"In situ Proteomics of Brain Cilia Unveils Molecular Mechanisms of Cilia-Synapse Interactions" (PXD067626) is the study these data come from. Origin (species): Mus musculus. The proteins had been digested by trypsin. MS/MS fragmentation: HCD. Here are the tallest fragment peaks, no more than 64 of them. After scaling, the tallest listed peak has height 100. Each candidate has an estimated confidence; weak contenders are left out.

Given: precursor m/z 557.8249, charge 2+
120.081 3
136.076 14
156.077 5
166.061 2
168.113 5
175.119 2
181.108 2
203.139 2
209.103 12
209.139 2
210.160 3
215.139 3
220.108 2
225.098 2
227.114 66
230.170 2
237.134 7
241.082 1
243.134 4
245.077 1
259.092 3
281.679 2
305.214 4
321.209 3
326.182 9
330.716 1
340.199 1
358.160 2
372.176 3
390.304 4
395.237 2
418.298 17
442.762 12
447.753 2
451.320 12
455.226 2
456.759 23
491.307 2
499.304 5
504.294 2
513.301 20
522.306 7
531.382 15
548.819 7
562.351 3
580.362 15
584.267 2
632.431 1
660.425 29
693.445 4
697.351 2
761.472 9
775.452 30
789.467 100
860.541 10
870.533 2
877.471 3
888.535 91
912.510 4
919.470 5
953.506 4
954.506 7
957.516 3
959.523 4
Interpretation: [+304.2071]-LIEEVHA
Confidence: 0.99
Elemental formula: C44[13C]7H84N10[15N]2O15; Calculated mass: 1113.6355 Da; Precursor mass error: -0.2 ppm; Matched intensity: 68%; Protein: AP-2 complex subunit sigma (Ap2s1, P62743); Location: 31-37; Organism: Mus musculus; Peptide ends: one end was not made by the enzyme
Peak labels:
227.11 → y2
326.18 → y3
455.23 → y4
584.27 → y5
697.35 → y6
418.30 → b1
531.38 → b2
660.43 → b3
789.47 → b4
888.54 → b5
513.30 → b6++
209.10 → y2-H2O
870.53 → b5-H2O
504.29 → b6-H2O++
390.30 → a1
632.43 → a3
761.47 → a4
860.54 → a5
548.82 → p-H2O++
209.14 → internal VH-CO
215.14 → internal IE-CO
237.13 → internal VH
241.08 → internal EE-H2O
243.13 → internal IE
259.09 → internal EE
358.16 → internal EEV
372.18 → internal IEE
305.21 → intact tag